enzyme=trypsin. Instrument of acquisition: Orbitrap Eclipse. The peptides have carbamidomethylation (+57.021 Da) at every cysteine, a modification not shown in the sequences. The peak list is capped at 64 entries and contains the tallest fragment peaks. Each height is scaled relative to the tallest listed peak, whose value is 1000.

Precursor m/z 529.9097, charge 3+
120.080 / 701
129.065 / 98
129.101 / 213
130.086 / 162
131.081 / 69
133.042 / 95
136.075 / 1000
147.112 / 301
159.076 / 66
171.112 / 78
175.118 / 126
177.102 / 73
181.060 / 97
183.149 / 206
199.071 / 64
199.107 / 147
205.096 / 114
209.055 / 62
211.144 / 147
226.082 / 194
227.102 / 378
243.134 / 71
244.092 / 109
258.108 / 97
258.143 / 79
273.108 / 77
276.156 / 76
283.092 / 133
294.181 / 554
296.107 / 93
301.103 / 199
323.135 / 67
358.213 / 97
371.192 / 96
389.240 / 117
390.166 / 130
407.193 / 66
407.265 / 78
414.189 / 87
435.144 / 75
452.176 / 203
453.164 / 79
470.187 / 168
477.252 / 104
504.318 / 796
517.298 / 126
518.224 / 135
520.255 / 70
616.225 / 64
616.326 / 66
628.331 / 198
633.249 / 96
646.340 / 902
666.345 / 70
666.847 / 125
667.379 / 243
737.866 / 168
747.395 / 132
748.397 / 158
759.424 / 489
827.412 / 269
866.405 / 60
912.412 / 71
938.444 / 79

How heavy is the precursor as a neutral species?
A neutral mass of 1586.707 Da follows from (m/z − 1.00728) × 3.

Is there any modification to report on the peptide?
No modification to report.

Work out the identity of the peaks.
y1 +K	147.112
y2 +F	294.181
y3 +I	407.265
y4 +P	504.318
y5 +Y	667.379
y6 +C	827.412
b2 +EN	244.092
b4 +PE	470.187
b5 +Y	633.249
y1-18	129.101
y1-17	130.086
y7-17	938.444
b2-18	226.082
b3-18	323.135
b4-18	452.176
b4-17	453.164
b5-17	616.225
internal PI-28	183.149
internal PE-28	199.107
internal PI	211.144
internal PE	227.102
internal PIF	358.213
internal PEY	390.166
internal PEYQ	518.224
immonium F	120.080
immonium C(cam)	133.042
immonium Y	136.075

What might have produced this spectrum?
#1 ENPEYQCYPIFK | very strong, 99%

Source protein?
magnesium-protoporphyrin IX monomethyl ester (oxidative) cyclase (KIW84_032779, A0A9D4XUV2, Pisum sativum), residues 231 to 242.

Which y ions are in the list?
y1, y2, y3, y4, y5 and y6.